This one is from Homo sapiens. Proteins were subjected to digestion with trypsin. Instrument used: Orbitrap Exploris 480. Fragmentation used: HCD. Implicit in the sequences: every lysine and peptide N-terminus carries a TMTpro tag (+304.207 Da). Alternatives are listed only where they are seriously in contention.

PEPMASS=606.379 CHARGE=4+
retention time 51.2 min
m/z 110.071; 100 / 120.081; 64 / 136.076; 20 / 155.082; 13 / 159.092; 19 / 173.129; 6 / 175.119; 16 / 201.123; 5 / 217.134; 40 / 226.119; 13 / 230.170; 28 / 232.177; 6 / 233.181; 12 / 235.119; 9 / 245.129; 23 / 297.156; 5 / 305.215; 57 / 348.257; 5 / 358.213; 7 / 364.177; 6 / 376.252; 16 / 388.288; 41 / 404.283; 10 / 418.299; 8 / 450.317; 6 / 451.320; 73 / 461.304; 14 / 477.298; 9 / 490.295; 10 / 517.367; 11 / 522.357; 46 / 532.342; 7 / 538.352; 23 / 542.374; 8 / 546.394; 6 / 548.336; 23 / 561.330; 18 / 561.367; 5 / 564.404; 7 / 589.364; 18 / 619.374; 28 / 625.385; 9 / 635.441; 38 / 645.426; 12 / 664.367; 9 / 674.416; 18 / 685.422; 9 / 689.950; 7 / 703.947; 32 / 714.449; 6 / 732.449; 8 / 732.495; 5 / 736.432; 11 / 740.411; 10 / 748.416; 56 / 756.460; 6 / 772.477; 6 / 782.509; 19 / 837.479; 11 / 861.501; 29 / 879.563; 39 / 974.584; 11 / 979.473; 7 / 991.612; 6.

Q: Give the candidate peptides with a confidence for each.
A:
#1 ATAAELLKHPFLAK 99%

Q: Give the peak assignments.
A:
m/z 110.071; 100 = imm. H / 120.081; 64 = imm. F / 136.076; 20 = ? / 155.082; 13 = ? / 159.092; 19 = ? / 173.129; 6 = ? / 175.119; 16 = ? / 201.123; 5 = ? / 217.134; 40 = internal-PF-CO / 226.119; 13 = ? / 230.170; 28 = ? / 232.177; 6 = ? / 233.181; 12 = ? / 235.119; 9 = internal-HP / 245.129; 23 = internal-PF / 297.156; 5 = ? / 305.215; 57 = intact tag / 348.257; 5 = a1 / 358.213; 7 = internal-PFL / 364.177; 6 = ? / 376.252; 16 = b1 / 388.288; 41 = ? / 404.283; 10 = ? / 418.299; 8 = ? / 450.317; 6 = ? / 451.320; 73 = y1 / 461.304; 14 = ? / 477.298; 9 = b2 / 490.295; 10 = ? / 517.367; 11 = ? / 522.357; 46 = y2 / 532.342; 7 = ? / 538.352; 23 = ? / 542.374; 8 = ? / 546.394; 6 = internal-LK / 548.336; 23 = b3 / 561.330; 18 = ? / 561.367; 5 = ? / 564.404; 7 = ? / 589.364; 18 = ? / 619.374; 28 = b4 / 625.385; 9 = ? / 635.441; 38 = y3 / 645.426; 12 = ? / 664.367; 9 = ? / 674.416; 18 = ? / 685.422; 9 = ? / 689.950; 7 = ? / 703.947; 32 = b8^2+ / 714.449; 6 = ? / 732.449; 8 = ? / 732.495; 5 = ? / 736.432; 11 = ? / 740.411; 10 = ? / 748.416; 56 = b5 / 756.460; 6 = ? / 772.477; 6 = b9^2+ / 782.509; 19 = y4 / 837.479; 11 = ? / 861.501; 29 = b6 / 879.563; 39 = y5 / 974.584; 11 = b7 / 979.473; 7 = ? / 991.612; 6 = ?.

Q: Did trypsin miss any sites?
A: Yes, 1; the enzyme did not cut after K8.

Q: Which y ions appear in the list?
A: y1, y2, y3, y4 and y5.

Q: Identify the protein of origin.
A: Serine/threonine-protein kinase PAK 4 (PAK4, O96013), residues 561 to 574.

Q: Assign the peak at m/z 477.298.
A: m/z 477.298 = b2; the first 2 residues (AT), charge 1+.